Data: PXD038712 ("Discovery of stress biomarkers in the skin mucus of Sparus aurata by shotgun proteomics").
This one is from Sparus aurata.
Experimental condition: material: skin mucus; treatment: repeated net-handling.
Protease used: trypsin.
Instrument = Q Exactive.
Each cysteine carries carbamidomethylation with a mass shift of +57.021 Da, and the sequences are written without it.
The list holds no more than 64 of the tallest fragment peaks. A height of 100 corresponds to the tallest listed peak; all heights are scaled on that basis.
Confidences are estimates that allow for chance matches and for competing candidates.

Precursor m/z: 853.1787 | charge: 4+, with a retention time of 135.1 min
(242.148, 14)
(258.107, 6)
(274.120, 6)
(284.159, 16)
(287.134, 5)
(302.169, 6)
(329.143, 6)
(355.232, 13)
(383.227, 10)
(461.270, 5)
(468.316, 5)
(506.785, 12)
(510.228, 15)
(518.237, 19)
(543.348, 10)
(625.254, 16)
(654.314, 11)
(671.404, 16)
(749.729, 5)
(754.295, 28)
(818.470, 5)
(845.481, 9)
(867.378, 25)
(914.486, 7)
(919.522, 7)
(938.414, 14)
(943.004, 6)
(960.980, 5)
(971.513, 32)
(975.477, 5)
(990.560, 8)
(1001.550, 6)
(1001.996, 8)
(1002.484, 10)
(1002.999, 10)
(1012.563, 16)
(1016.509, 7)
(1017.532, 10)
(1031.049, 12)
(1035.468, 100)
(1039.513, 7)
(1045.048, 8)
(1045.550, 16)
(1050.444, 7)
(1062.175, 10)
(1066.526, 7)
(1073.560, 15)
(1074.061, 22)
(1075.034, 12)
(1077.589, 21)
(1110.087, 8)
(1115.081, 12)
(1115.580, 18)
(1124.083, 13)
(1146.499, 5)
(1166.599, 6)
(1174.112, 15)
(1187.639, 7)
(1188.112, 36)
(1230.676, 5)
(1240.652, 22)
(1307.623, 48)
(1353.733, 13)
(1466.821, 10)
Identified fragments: 510.228 (y4+) | 625.254 (y5+) | 754.295 (y6+) | 867.378 (y7+) | 938.414 (y8+) | 1035.468 (y9+) | 518.237 (y9++) | 943.004 (b17++) | 971.513 (b18++) | 1045.048 (b19++) | 1073.560 (b20++) | 1124.083 (b21++) | 749.729 (b21+++) | 1188.112 (b22++) | 1146.499 (y10-NH3+) | 1115.081 (b21-H2O++) | 287.134 (int(AQS)) | 1045.550 (b19++ isotope) | 1074.061 (b20++ isotope) | 1115.580 (b21-H2O++ isotope)
Best match: LLAQSLAQTRPRPYSMAGFGTQPAIEDYDGR
Match probability: 90%
Other possibilities: none
Modified residues: none | Chemical formula: C149H233N43O47S | Monoisotopic mass: 3408.6885 Da | Precursor error: -0.8 ppm | Share of listed intensity explained: 47% | Cleavages seen: 11 of 30 | Protein match: BAR/IMD domain-containing adapter protein 2 (BAIAP2, A0A671Z0D5) | Observed mass: 3408.686 Da